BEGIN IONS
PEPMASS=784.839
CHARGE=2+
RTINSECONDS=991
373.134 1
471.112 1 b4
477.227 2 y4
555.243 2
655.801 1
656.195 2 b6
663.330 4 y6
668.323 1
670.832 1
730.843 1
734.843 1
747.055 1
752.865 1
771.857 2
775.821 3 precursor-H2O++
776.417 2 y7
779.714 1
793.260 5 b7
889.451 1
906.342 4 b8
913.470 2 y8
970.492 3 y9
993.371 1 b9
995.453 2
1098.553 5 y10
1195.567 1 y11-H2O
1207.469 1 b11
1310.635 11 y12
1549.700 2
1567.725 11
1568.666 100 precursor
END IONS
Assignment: C[+39.9949]DPDQGHLSVDQSK, leaning, 75%

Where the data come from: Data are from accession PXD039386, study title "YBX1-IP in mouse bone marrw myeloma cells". The sample was sourced from Mus musculus. Proteins interacting with YBX1 were immunoprecipitated from total lysate of mouse bone marrow myeloma cells using a YBX1 antibody and identified by mass spectrometry. Proteins were proteolysed with trypsin. MS2 spectra: CID, acquired on Q Exactive HF.